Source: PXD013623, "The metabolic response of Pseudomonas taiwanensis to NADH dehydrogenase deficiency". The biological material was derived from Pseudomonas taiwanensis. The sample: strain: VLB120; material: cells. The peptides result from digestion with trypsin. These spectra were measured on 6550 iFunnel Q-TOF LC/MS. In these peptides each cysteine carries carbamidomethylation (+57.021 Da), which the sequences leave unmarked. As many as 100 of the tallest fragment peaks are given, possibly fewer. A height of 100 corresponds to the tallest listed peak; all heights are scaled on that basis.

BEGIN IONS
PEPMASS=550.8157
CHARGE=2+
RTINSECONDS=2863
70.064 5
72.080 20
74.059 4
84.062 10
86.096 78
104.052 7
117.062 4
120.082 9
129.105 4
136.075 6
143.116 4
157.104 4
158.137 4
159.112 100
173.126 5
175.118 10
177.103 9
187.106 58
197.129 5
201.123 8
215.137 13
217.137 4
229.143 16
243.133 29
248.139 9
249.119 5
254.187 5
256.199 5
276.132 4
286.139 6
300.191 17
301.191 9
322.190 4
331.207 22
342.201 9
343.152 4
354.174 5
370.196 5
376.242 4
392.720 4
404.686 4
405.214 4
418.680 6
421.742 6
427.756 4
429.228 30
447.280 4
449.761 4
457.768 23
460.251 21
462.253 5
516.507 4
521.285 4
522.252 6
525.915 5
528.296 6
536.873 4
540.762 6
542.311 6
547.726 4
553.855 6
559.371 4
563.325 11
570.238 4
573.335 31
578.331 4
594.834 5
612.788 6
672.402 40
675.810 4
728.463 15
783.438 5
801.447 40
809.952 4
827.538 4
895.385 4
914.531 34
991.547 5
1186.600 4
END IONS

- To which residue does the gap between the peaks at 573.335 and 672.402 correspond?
  The difference is 99.067, which corresponds to valine (V), residue mass 99.068.

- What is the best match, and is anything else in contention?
  SVLEVLEGVR (almost certain)

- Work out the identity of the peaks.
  {"a2+": 159.112, "imm. L/I": 86.096, "b2+": 187.106, "y6+": 672.402, "y7+": 801.447, "y8+": 914.531, "y5+": 573.335, "b4+": 429.228, "int. LE": 243.133, "y8++": 457.768, "y3+": 331.207, "y4+": 460.251, "imm. V": 72.080, "b3+": 300.191, "int. LE-CO": 215.137, "y1+": 175.118, "int. VLE": 342.201, "b5+": 528.296, "prec-NH3++": 542.311, "int. EGV": 286.139, "y7-H2O+": 783.438}

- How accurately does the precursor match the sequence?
  The m/z calculates to 550.8191, so the error is -6.2 ppm.

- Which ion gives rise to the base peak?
  The ion at m/z 159.112 is a2+, corresponding to the first 2 residues (SV), charge 1+, minus CO.

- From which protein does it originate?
  oligopeptidase A (prlC, A0ABR6V6U2), residues 583 to 592.